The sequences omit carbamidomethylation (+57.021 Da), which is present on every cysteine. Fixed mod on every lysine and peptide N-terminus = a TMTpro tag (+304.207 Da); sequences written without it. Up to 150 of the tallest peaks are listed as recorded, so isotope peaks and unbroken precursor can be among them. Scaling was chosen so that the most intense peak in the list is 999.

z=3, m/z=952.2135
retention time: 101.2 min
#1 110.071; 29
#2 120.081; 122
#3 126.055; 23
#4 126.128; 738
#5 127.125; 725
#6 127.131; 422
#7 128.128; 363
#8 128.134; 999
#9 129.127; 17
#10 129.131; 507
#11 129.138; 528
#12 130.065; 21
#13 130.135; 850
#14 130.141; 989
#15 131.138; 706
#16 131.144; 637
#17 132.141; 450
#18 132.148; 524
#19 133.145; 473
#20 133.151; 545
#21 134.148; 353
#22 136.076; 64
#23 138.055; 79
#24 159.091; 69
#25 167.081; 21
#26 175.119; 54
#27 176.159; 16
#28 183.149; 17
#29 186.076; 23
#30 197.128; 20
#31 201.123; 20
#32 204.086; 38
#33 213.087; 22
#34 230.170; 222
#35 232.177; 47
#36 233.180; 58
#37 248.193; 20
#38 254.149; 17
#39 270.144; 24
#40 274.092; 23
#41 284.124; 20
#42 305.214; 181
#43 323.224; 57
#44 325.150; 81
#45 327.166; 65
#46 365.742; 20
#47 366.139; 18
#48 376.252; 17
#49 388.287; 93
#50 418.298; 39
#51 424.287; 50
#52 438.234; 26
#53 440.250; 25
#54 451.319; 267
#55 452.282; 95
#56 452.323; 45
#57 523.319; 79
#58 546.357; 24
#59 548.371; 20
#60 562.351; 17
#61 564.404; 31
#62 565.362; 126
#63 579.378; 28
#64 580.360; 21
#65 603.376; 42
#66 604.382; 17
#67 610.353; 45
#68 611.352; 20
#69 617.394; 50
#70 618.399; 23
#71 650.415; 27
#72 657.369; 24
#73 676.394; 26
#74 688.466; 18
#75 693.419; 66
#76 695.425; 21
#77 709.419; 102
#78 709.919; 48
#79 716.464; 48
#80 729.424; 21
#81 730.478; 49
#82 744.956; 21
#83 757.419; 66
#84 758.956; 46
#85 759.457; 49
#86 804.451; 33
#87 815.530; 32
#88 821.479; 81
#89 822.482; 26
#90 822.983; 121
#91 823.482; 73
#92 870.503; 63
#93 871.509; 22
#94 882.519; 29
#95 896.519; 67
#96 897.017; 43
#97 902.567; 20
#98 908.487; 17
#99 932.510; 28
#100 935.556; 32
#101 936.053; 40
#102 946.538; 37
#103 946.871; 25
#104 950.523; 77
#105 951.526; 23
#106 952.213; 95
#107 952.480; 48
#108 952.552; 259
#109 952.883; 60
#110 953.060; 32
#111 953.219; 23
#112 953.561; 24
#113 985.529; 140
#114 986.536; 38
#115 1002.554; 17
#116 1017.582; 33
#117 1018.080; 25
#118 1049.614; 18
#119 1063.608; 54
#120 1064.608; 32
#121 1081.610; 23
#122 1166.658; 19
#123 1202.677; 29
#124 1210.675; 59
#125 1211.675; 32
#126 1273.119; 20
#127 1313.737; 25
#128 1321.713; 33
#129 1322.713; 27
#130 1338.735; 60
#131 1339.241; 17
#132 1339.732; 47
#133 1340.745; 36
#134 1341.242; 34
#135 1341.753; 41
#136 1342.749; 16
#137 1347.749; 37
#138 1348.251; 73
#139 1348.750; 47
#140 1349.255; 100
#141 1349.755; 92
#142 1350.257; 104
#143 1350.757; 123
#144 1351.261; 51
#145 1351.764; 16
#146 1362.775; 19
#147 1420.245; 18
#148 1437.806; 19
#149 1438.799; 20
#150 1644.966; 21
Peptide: FASFIDKVQFLEQQNK
Confidence: high, 99%
Formula: C114[13C]21H211N25[15N]6O35
Mass error: -0.8 ppm
Share of listed intensity explained: 82%
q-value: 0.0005
Order taken from the database: none
Peak labels: imm. F 120.08 | tag reporter 126.13 | tag reporter 127.13 | tag reporter 127.13 | tag reporter 128.13 | tag reporter 128.13 | tag reporter 129.13 | tag reporter 129.13 | tag reporter 129.14 | tag reporter 130.14 | tag reporter 130.14 | tag reporter 131.14 | tag reporter 131.14 | tag reporter 132.14 | tag reporter 132.15 | tag reporter 133.15 | tag reporter 133.15 | tag reporter 134.15 | whole tag 305.21 | a1 424.29 | y1 451.32 | b1 452.28 | y1 M+1 452.32 | b2 523.32 | y2 565.36 | b3 610.35 | b3 M+1 611.35 | y3-NH3 676.39 | y3 693.42 | b7^2+ 709.42 | b7^2+ M+1 709.92 | a4 729.42 | b4 757.42 | b8^2+ 758.96 | b8^2+ M+1 759.46 | y4-NH3 804.45 | y4 821.48 | y4 M+1 822.48 | b9^2+ 822.98 | b9^2+ M+1 823.48 | b5 870.50 | b5 M+1 871.51 | b10^2+ 896.52 | b10^2+ M+1 897.02 | y5-H2O 932.51 | y10^2+ 935.56 | y10^2+ M+1 936.05 | precursor-NH3^3+ 946.54 | precursor-NH3^3+ M+1 946.87 | y5 950.52 | y5 M+1 951.53 | precursor^3+ 952.21 | precursor^3+ M+1 952.55 | precursor^3+ M+2 952.88 | precursor^3+ M+3 953.22 | b6 985.53 | b6 M+1 986.54 | b12^2+ 1017.58 | b12^2+ M+1 1018.08 | y12^2+ 1049.61 | y6 1063.61 | y6 M+1 1064.61 | b13^2+ 1081.61 | y14^2+ 1166.66 | y7 1210.68 | y7 M+1 1211.68 | y8-NH3 1321.71 | y8-NH3 M+1 1322.71 | y8 1338.74 | y8 M+1 1339.73 | y8 M+2 1340.75 | y8 M+3 1341.75 | y9 1437.81 | y9 M+1 1438.80 | b9 1644.97

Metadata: The sample material stems from Homo sapiens. The protein sample was treated with trypsin for digestion. Run on Orbitrap Exploris 480, fragmented with HCD.